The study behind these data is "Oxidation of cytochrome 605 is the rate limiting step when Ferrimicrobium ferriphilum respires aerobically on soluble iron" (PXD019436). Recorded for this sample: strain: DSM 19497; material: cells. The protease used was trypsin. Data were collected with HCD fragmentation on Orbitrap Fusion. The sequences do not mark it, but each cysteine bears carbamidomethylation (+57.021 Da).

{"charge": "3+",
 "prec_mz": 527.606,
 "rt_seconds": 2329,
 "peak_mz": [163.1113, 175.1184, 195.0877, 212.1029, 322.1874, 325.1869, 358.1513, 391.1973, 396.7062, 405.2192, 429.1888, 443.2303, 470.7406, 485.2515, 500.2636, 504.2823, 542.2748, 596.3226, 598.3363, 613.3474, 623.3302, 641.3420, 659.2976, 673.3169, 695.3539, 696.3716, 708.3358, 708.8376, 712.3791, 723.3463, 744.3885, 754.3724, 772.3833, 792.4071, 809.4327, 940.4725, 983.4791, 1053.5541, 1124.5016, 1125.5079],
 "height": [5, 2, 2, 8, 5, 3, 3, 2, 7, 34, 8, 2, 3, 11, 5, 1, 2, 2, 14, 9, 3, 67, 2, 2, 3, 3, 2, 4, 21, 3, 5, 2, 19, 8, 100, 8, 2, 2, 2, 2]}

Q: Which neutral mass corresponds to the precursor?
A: 1579.796 Da, from (m/z − 1.00728) × 3.

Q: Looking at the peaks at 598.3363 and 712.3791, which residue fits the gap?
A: Gap of 114.0428 observed, consistent with residue mass 114.0429 for asparagine (N).

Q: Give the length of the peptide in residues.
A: The peptide has 13 residues.

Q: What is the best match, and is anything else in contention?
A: {"HGYAVLMPNLYFR": 0.99}

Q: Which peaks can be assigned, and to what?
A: {"y1 +R": 175.1184, "y2 +F": 322.1874, "y3 +Y": 485.2515, "y4 +L": 598.3363, "y5 +N": 712.3791, "y6 +P": 809.4327, "y6²⁺": 405.2192, "y7 +M": 940.4725, "y7²⁺": 470.7406, "y8 +L": 1053.5541, "b2 +HG": 195.0877, "b3 +Y": 358.1513, "b4 +A": 429.1888, "b6 +VL": 641.3420, "b7 +M": 772.3833, "b9 +PN": 983.4791, "y5-NH3": 695.3539, "y6-NH3": 792.4071, "y6-NH3²⁺": 396.7062, "b6-H2O": 623.3302, "b7-H2O": 754.3724, "a6": 613.3474, "a7": 744.3885, "int(PN)": 212.1029, "int(PNL)": 325.1869, "int(NLY)": 391.1973}

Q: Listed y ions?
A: y1, y2, y3, y4, y5, y6, y7 and y8.